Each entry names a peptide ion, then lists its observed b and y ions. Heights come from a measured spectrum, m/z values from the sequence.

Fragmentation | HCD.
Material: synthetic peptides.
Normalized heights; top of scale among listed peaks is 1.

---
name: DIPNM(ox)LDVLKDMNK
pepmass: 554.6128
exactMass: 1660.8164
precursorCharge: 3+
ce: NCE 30
mzs: [147.113, 229.118, 261.156, 392.196, 424.239, 507.223, 587.249, 611.812, 635.318, 668.834, 717.360, 748.402, 962.498, 1075.582]
intensities: [0.08, 0.16, 0.06, 0.06, 0.09, 0.08, 0.12, 0.08, 0.08, 0.25, 1.00, 0.03, 0.03, 0.02]
ann: ["y1", "b2", "y2", "y3", "y7^2", "y4", "b5", "y10^2", "y5", "y11^2", "y12^2", "y6", "y8", "y9"]

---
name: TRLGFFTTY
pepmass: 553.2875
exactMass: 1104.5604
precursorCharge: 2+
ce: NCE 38
mzs: [182.081, 258.156, 283.129, 371.240, 412.227, 428.262, 575.330, 722.398, 823.446, 924.494]
intensities: [1.00, 0.14, 0.55, 0.04, 0.03, 0.14, 0.83, 0.59, 0.26, 0.11]
ann: ["y1", "b2", "y2", "b3", "b7^2", "b4", "b5", "b6", "b7", "b8"]

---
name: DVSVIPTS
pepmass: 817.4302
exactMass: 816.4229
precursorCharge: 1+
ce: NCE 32
mzs: [207.098, 215.103, 302.135, 304.150, 401.203, 417.234, 514.287]
intensities: [0.11, 0.38, 0.45, 1.00, 0.47, 0.17, 0.09]
ann: ["y2", "b2", "b3", "y3", "b4", "y4", "b5"]